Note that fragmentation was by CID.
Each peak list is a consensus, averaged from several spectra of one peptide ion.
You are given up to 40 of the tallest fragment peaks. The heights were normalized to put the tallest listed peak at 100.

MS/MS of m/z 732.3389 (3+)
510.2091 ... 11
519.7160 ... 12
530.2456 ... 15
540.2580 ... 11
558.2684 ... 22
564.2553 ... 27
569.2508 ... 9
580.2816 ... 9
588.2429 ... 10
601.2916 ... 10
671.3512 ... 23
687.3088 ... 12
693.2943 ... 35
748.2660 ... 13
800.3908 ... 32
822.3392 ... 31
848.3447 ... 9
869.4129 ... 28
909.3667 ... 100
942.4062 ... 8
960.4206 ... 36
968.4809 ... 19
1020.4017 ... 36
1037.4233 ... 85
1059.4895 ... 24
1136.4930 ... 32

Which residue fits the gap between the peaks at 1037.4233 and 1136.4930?
The separation is 99.0697, consistent with valine (V) at residue mass 99.0684.

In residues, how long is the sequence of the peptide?
Length: 19 residues.

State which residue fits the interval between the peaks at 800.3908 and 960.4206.
Observed difference: 160.0298. Matching residue: cysteine (C) with carbamidomethylation. Residue mass: 160.0306.

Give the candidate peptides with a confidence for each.
IVESEIEC(cam)VVQSEESNTDK 0.99

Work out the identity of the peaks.
- 909.37: y8
- 1037.42: y9
- 1020.40: y9-NH3
- 960.42: b8
- 693.29: y6
- 800.39: b7
- 1136.49: y10
- 822.34: y7
- 564.26: y5
- 1059.49: b9
- 671.35: b6
- 558.27: b5
- 510.21: y9-H2O 2+
- 540.26: b5-H2O
- 942.41: b8-H2O

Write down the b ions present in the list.
b5, b6, b7, b8 and b9.

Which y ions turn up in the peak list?
y5, y6, y7, y8, y9 and y10.